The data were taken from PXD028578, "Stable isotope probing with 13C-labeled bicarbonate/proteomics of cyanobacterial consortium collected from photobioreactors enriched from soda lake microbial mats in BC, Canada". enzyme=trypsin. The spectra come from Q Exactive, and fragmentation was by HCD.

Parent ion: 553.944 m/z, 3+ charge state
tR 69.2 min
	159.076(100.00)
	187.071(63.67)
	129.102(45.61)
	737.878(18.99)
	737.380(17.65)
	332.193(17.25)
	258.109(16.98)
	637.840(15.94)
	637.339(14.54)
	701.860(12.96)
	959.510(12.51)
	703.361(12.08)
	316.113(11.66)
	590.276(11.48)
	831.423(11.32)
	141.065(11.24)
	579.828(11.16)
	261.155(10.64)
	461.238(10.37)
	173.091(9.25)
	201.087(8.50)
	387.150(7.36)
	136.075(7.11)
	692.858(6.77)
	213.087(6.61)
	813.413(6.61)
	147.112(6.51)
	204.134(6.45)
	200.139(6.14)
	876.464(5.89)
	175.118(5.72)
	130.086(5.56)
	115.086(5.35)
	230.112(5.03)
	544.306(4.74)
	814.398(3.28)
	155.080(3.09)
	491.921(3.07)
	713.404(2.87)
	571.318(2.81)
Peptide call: DAAEDAKKQIEEAGGK
Chance of being right: 0.99
Not ruled out: none close
PTMs: none | Measured neutral mass: 1658.810 Da | Stretches of unproven order: D1-A2
Marked peaks:
	159.076(100.00) (a2)
	187.071(63.67) (b2)
	129.102(45.61) (y1-H2O)
	737.878(18.99) (y14(2+) iso1)
	737.380(17.65) (y14(2+))
	332.193(17.25) (y4)
	258.109(16.98) (b3)
	637.840(15.94) (y12(2+) iso1)
	637.339(14.54) (y12(2+))
	701.860(12.96) (y13(2+))
	959.510(12.51) (y9)
	703.361(12.08) (y7)
	316.113(11.66) (int(AED))
	590.276(11.48) (y6)
	831.423(11.32) (y8)
	141.065(11.24) (none)
	579.828(11.16) (y11(2+))
	261.155(10.64) (y3)
	461.238(10.37) (y5)
	173.091(9.25) (int(AE-CO))
	201.087(8.50) (int(AE))
	387.150(7.36) (b4)
	136.075(7.11) (none)
	692.858(6.77) (y13-H2O(2+))
	213.087(6.61) (none)
	813.413(6.61) (y8-H2O)
	147.112(6.51) (y1)
	204.134(6.45) (y2)
	200.139(6.14) (int(AK))
	876.464(5.89) (none)
	175.118(5.72) (none)
	130.086(5.56) (y1-NH3)
	115.086(5.35) (none)
	230.112(5.03) (a3)
	544.306(4.74) (y10(2+))
	814.398(3.28) (y8-NH3)
	155.080(3.09) (none)
	491.921(3.07) (y14(3+))
	713.404(2.87) (none)
	571.318(2.81) (y11-NH3(2+))